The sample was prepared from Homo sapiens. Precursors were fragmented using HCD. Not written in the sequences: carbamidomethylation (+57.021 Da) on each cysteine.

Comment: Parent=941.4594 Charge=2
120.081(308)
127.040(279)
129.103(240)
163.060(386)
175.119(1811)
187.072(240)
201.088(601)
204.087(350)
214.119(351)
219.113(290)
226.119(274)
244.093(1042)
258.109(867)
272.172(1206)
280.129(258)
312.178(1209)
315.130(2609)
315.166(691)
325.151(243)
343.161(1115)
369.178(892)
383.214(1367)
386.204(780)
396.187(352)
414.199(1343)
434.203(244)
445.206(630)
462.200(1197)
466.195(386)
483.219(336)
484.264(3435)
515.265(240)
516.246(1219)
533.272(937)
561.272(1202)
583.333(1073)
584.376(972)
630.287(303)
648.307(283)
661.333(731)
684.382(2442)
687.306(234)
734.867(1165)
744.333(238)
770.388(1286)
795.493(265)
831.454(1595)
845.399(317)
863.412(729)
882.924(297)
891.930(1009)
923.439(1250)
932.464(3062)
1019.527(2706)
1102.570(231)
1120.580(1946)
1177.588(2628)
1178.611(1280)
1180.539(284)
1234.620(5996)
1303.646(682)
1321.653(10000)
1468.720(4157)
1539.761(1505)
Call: VGGEAFSGGTSTFTVTAHR
Reliability: 0.99
Formula: C81H124N24O28
Monoisotopic mass: 1880.9017 Da
Precursor error: +1.4 ppm
Backbone bonds with an ion: 17 of 18
From protein: Transmembrane protein 25 (TMEM25, Q86YD3)
Observed mass: 1880.904 Da
Marked peaks:
- y_1, 175.119
- y_2, 312.178
- y_3, 383.214
- y_4, 484.264
- y_5, 583.333
- y_6, 684.382
- y_7, 831.454
- y_9, 1019.527
- y_10, 1120.580
- y_11, 1177.588
- y_12, 1234.620
- y_13, 1321.653
- y_13²⁺, 661.333
- y_14, 1468.720
- y_14²⁺, 734.867
- y_15, 1539.761
- y_15²⁺, 770.388
- y_17²⁺, 863.412
- y_18²⁺, 891.930
- b_3, 214.119
- b_4, 343.161
- b_5, 414.199
- b_6, 561.272
- b_7, 648.307
- y_10-H2O, 1102.570
- y_13-H2O, 1303.646
- y_18-H2O²⁺, 882.924
- b_4-H2O, 325.151
- b_5-H2O, 396.187
- b_7-H2O, 630.287
- b_8-H2O, 687.306
- b_9-H2O, 744.333
- b_13-H2O, 1180.539
- b_18-H2O²⁺, 845.399
- a_2, 129.103
- a_4, 315.166
- a_5, 386.204
- a_6, 533.272
- parent-H2O²⁺, 932.464
- int(GE), 187.072
- int(EA), 201.088
- int(AF), 219.113
- int(GGE), 244.093
- int(GEA), 258.109
- int(GGEA), 315.130
- immonium F, 120.081